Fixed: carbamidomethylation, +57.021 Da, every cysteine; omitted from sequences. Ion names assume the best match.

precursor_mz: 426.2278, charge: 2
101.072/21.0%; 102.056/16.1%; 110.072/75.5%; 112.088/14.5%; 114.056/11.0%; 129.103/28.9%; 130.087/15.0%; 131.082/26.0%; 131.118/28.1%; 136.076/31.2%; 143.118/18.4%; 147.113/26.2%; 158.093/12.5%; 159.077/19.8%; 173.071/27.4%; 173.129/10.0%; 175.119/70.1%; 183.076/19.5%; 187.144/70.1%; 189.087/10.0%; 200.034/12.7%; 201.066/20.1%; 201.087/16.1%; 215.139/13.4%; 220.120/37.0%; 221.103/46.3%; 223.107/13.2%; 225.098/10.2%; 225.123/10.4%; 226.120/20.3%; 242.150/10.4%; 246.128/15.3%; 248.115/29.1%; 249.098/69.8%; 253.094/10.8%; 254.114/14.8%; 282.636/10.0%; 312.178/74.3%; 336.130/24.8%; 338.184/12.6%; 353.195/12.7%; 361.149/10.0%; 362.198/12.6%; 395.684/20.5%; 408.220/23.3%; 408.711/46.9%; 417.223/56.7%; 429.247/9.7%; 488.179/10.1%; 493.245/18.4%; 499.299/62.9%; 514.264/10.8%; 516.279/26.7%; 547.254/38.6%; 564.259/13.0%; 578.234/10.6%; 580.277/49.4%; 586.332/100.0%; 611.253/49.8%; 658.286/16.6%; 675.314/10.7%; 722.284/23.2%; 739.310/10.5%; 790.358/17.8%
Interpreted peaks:
m/z 101.072: a1
m/z 110.072: imm. H
m/z 112.088: imm. R-17
m/z 158.093: y1-17
m/z 175.119: y1
m/z 248.115: b2-18
m/z 249.098: b2-17
m/z 336.130: b3-17
m/z 353.195: y6-18^2
m/z 362.198: y6^2
m/z 417.223: parent-18^2
m/z 499.299: y4
m/z 564.259: b5
m/z 586.332: y5
Call: QHSPNLR
Probability correct: 0.99
Mods: none | Share of listed intensity explained: 34% | Bonds covered: 5 of 6 | Protein's organism: Homo sapiens | Peptide ends: one end was not made by the enzyme | Order not shown by the fragments: P4-N5

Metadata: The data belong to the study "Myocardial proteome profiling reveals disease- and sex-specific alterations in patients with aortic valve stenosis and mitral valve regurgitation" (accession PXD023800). Material from Homo sapiens was analysed. Experimental condition: run type: pooled QC; method: Q Exactive HF-X, label-free data-dependent acquisition, unfractionated. Proteolysis was carried out with trypsin. Fragmentation was carried out by HCD.